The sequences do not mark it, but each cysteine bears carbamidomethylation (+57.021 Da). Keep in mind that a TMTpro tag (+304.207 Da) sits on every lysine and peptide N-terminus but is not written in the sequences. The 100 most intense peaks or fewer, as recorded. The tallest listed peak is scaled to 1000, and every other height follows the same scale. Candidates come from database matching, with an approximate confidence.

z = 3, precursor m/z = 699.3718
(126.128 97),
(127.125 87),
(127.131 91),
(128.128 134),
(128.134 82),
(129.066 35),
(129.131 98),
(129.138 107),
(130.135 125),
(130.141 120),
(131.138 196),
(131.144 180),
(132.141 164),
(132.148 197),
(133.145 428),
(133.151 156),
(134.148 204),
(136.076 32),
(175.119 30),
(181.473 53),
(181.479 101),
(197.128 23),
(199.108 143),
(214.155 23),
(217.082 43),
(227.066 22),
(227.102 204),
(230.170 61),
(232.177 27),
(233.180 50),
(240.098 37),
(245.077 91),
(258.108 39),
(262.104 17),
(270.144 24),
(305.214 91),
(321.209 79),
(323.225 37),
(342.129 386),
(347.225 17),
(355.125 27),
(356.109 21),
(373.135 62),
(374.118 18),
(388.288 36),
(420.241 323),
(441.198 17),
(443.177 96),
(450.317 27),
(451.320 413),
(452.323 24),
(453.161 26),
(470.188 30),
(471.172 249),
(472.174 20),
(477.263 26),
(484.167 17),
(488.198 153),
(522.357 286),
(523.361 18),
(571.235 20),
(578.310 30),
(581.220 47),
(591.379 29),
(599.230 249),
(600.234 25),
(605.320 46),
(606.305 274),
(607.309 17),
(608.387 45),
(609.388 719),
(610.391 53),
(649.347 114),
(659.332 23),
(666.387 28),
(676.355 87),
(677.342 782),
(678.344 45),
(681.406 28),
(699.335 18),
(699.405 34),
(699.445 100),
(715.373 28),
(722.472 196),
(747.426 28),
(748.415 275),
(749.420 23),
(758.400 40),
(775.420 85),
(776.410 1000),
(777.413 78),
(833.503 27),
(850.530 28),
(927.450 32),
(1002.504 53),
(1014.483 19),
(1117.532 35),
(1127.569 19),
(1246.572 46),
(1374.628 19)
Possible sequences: {"N[+0.9840]GEAVPEDEQISAK": 0.99}
Modified residues: deamidation on N1; Calculated mass: 2095.0930 Da; Precursor mass error: +0.3 ppm; Matched intensity: 85%; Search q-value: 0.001; Precursor neutral mass: 2095.094 Da
Peaks accounted for: 451.320 -> y1 | 522.357 -> y2 | 609.388 -> y3 | 722.472 -> y4 | 850.530 -> y5 | 420.241 -> b1 | 477.263 -> b2 | 606.305 -> b3 | 677.342 -> b4 | 776.410 -> b5 | 1002.504 -> b7 | 1117.532 -> b8 | 1246.572 -> b9 | 1374.628 -> b10 | 591.379 -> y3-H2O | 833.503 -> y5-NH3 | 659.332 -> b4-H2O | 758.400 -> b5-H2O | 578.310 -> a3 | 649.347 -> a4 | 748.415 -> a5 | 197.128 -> internal VP | 199.108 -> internal PE-CO | 217.082 -> internal ED-CO | 227.066 -> internal ED-H2O | 227.102 -> internal PE | 240.098 -> internal EQ-H2O | 245.077 -> internal ED | 258.108 -> internal EQ | 342.129 -> internal PED | 355.125 -> internal DEQ-H2O | 356.109 -> internal EDE-H2O | 373.135 -> internal DEQ | 374.118 -> internal EDE | 441.198 -> internal VPED | 471.172 -> internal PEDE | 599.230 -> internal PEDEQ | 305.214 -> intact tag | 126.128 -> tag reporter | 127.125 -> tag reporter | 127.131 -> tag reporter | 128.128 -> tag reporter | 128.134 -> tag reporter | 129.131 -> tag reporter | 129.138 -> tag reporter | 130.135 -> tag reporter | 130.141 -> tag reporter | 131.138 -> tag reporter | 131.144 -> tag reporter | 132.141 -> tag reporter | 132.148 -> tag reporter | 133.145 -> tag reporter | 133.151 -> tag reporter | 134.148 -> tag reporter | 452.323 -> y1 isotope | 472.174 -> internal PEDE isotope | 523.361 -> y2 isotope | 600.234 -> internal PEDEQ isotope | 607.309 -> b3 isotope | 610.391 -> y3 isotope | 678.344 -> b4 isotope | 749.420 -> a5 isotope | 777.413 -> b5 isotope

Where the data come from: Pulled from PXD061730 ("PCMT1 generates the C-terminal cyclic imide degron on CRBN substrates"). Species in the dataset: Homo sapiens and Mus musculus. Sample conditions: run type: fraction series; material: hippocampus; tmt channels: wild type and Crbn knockout mice (4 each); fraction: 4. Proteolytic enzyme: trypsin. Peptides were fragmented with HCD and the spectra were recorded on Orbitrap Eclipse.